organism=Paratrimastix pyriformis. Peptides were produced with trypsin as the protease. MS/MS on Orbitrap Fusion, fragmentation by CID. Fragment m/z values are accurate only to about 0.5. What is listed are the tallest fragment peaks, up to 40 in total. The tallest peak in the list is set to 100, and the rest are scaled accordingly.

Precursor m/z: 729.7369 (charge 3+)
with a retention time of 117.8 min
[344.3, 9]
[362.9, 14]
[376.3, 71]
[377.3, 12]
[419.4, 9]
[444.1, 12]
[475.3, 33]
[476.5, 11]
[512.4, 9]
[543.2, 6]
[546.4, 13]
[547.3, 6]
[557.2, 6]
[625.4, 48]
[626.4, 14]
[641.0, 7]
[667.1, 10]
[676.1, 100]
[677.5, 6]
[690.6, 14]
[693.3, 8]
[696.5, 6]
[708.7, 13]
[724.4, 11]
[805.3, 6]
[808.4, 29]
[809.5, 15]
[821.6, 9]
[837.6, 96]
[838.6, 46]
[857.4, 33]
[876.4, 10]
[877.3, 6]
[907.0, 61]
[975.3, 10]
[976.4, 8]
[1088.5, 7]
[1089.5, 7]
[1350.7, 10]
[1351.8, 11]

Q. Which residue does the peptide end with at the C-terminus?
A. K (lysine).

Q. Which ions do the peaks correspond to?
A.
376.3  y1
475.3  y2
546.4  y3
693.3  y4
808.4  y5
1350.7  y10
676.1  y10^2+
344.3  b1
512.4  b3
625.4  b4
724.4  b5
362.9  b5^2+
837.6  b6
419.4  b6^2+
641.0  b10^2+
690.6  b11^2+
821.6  b13^2+
857.4  b14^2+
907.0  b15^2+
667.1  y10-H2O^2+
696.5  a5
1351.8  a11
377.3  y1 13C
476.5  y2 13C
626.4  b4 13C
809.5  y5 13C

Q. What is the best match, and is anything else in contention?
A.
1. [TMT6plex]-NPAIVLPC[Carbamidomethyl]ADVDM[Oxidation]AVK[TMT6plex] - 0.99

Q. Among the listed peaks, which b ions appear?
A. b1, b3, b4, b5, b6, b10, b11, b13, b14 and b15.

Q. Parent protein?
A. Succinate-semialdehyde dehydrogenase, mitochondrial (PAPYR_1330, A0ABQ8UZC9), residues 316 to 331 (shared; other genes: 1).